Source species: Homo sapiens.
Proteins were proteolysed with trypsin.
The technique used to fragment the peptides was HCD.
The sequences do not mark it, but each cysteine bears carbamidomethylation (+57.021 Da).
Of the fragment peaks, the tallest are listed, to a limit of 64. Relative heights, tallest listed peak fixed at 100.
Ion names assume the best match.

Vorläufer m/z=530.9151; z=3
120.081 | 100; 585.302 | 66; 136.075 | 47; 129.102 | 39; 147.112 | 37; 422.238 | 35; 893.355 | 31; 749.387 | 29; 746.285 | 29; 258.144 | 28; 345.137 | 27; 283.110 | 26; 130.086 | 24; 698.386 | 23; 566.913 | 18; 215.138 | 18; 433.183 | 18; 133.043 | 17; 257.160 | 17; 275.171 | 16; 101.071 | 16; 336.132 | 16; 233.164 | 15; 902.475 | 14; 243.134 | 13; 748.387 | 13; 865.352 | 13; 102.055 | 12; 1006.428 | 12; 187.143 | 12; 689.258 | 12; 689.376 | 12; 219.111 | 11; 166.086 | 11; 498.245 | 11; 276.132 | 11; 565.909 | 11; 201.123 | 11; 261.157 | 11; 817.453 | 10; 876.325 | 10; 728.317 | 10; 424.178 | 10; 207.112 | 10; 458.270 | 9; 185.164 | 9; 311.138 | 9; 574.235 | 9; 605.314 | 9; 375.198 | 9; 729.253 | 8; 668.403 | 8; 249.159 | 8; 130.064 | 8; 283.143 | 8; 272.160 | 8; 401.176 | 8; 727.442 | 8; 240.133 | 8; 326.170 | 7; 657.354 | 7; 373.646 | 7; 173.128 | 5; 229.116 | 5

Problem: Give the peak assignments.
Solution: y1 +K 147.112, y2 +Q 275.171, y3 +F 422.238, y4 +Y 585.302, y5 +I 698.386, y7 +GF 902.475, b4 574.235, b5 +N(+0.98) 689.258, b5^2 345.137, b6 +G 746.285, b6^2 373.646, b7 +F 893.355, b8 +I 1006.428, y1-H2O 129.102, y1-NH3 130.086, y2-H2O 257.160, y2-NH3 258.144, b5-H2O^2 336.132, b6-NH3 729.253, b7-NH3 876.325, a1 133.043, internal FI-CO 233.164, internal FI 261.157, internal FQ 276.132, internal YF-CO 283.143, internal YF 311.138, internal REN(+0.98) 401.176, Q immonium 101.071, E immonium 102.055, F immonium 120.081, Y immonium 136.075

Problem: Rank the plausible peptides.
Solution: CQREN(+0.98)GFIYFQK
Estimated confidence: 0.95

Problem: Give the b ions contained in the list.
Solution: b4, b5, b6, b7 and b8.